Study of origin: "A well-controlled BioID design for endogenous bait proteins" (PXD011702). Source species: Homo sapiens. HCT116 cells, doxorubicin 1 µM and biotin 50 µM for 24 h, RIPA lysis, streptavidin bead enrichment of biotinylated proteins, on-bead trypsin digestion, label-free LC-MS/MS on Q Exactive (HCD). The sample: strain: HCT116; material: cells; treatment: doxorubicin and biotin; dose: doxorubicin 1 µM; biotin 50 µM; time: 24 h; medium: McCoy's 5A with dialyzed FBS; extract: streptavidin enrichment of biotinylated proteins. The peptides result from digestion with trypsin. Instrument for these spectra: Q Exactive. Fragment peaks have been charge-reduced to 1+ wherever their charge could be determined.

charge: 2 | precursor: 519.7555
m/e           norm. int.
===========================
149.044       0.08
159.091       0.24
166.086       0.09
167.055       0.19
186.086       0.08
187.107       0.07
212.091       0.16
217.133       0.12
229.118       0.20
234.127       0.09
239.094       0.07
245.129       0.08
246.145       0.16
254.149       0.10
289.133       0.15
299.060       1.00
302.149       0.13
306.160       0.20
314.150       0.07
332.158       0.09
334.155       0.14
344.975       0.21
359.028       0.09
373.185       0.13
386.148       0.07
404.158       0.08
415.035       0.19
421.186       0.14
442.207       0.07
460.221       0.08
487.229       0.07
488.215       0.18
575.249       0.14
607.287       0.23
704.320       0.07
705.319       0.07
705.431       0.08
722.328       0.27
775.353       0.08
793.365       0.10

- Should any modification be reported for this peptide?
  Modifications to report: none.

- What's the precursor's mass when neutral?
  The neutral mass is 1037.496 Da, from (m/z − 1.00728) × 2.

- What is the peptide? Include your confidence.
  WFSPFGANL
Probability correct: 98%

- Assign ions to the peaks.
  159.09 W immonium, 229.12 y2-NH3, 246.15 y2, 302.15 internal PFG, 306.16 a2, 314.15 internal FSP-H2O, 332.16 internal FSP, 334.16 b2, 373.19 internal PFGA, 421.19 b3, 487.23 internal PFGAN, 704.32 b6-H2O, 722.33 b6, 775.35 b7-H2O, 793.37 b7